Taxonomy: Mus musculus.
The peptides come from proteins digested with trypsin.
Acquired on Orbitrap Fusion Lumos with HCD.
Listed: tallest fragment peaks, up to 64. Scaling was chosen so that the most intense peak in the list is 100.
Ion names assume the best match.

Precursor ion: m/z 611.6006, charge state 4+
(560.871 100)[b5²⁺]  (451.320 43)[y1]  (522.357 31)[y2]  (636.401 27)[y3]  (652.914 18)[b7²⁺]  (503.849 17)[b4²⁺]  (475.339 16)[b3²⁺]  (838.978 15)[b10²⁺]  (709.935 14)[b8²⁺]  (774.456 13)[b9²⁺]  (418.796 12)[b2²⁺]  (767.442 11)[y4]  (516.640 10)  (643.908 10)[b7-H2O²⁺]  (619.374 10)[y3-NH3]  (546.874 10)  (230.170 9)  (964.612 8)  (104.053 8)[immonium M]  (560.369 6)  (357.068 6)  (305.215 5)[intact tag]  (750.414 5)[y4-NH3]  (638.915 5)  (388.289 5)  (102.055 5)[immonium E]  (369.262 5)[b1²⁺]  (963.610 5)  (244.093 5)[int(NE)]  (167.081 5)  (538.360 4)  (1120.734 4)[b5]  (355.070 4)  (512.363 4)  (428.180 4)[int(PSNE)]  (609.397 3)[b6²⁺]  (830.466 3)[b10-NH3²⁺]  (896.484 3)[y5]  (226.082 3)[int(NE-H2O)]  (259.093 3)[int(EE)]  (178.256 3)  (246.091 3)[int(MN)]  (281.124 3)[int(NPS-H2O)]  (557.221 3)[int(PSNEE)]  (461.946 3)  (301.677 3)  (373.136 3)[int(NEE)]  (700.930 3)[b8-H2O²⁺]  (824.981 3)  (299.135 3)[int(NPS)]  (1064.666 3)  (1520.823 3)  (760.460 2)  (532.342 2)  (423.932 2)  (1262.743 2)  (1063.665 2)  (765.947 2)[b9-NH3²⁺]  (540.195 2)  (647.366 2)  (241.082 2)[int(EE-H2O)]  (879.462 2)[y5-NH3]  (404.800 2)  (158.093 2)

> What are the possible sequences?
{"[+304.2071]-K[+304.2071]VLGNPSNEEMNAK[+304.2071]": "99%"}

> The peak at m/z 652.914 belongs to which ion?
m/z: 652.914 | Ion: b7²⁺ | Description: the first 7 residues (KVLGNPS), charge 2+

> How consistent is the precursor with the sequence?
The theoretical value, m/z 611.6003, yields a relative error of +0.4 ppm.

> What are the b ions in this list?
b1, b2, b3, b4, b5, b6, b7, b8, b9 and b10.

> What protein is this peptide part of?
Myosin light chain 1/3, skeletal muscle isoform (Myl1, P05977), residues 87 to 100.